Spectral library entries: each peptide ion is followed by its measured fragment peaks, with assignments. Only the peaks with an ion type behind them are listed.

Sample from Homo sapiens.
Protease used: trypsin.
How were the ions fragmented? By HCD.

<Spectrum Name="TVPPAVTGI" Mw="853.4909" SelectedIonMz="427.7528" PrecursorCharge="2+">
<productMz>70.066 72.081 74.060 86.097 131.081 132.102 159.076 169.097 171.112 173.128 189.123 197.128 201.122 266.149 268.165 290.171 365.217 448.256 466.266 523.286 654.381</productMz>
<i>30 32 19 100 3 26 9 5 7 65 27 4 17 11 7 3 22 5 7 5 7</i>
<annotation>"imm. P" "imm. V" "a1+" "imm. L/I" "int(TG-CO)" "y1+" "int(TG)" "int(PA)" "y2-H2O+" "a2+" "y2+" "int(VP)" "b2+" "int(PPA)" "int(PAV)" "y3+" "int(VPPA)" "b5-H2O+" "b5+" "int(PPAVTG)" "y7+"</annotation>
</Spectrum>
Estimated probability: 98%